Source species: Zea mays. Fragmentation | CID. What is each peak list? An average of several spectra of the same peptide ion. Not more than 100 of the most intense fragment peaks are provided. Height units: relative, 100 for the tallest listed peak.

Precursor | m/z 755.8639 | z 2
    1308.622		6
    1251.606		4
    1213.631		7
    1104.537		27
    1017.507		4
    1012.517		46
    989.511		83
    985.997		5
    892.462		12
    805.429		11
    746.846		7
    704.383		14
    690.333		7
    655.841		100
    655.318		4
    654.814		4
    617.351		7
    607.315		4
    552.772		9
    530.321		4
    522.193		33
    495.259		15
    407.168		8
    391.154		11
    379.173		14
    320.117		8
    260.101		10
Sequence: MAGFDPSTSSLEIR
Match confidence: 0.99
Competing matches: none
Formula: C64H103N17O23S
Calculated mass: 1509.7133 Da
Intensity explained: 64%
Residues whose order the peaks leave open: L11-R14
Interpreted peaks: 260.101 (b3), 320.117 (GFD internal), 379.173 (a4), 391.154 (AGFD internal), 407.168 (b4), 495.259 (y9^2), 522.193 (b5), 530.321 (y4), 552.772 (y10^2), 617.351 (y5), 654.814 (y12^2), 655.318 (y12^2 M+1), 690.333 (y13^2), 704.383 (y6), 746.846 (precursor-18^2), 805.429 (y7), 892.462 (y8), 989.511 (y9), 1104.537 (y10), 1251.606 (y11), 1308.622 (y12)